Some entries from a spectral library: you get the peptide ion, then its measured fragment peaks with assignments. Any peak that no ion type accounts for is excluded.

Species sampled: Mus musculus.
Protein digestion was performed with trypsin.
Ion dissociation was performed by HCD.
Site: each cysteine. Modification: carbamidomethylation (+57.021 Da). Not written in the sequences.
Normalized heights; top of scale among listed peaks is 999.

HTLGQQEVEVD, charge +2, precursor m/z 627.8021
101.071 / 138 [immonium Q]
102.055 / 487 [immonium E]
110.071 / 364 [immonium H]
134.045 / 376 [y1]
201.123 / 413 [internal-EV-CO]
211.106 / 166 [internal-EV-H2O]
229.117 / 456 [internal-EV]
233.113 / 659 [y2]
239.113 / 390 [b2]
258.108 / 118 [internal-QE]
333.172 / 256 [b6++]
352.198 / 236 [b3]
389.178 / 127 [b7-NH3++]
397.692 / 860 [b7++]
409.219 / 136 [b4]
447.228 / 148 [b8++]
537.277 / 364 [b5]
618.800 / 99 [prec-H2O++]
665.334 / 355 [b6]
766.378 / 73 [a7]
776.360 / 79 [b7-H2O]
777.345 / 91 [b7-NH3]
794.377 / 999 [b7]
865.445 / 81 [a8]
875.429 / 80 [b8-H2O]
893.445 / 516 [b8]
1004.478 / 115 [b9-H2O]
1022.488 / 822 [b9]
Confidence in the match: almost certain, 99%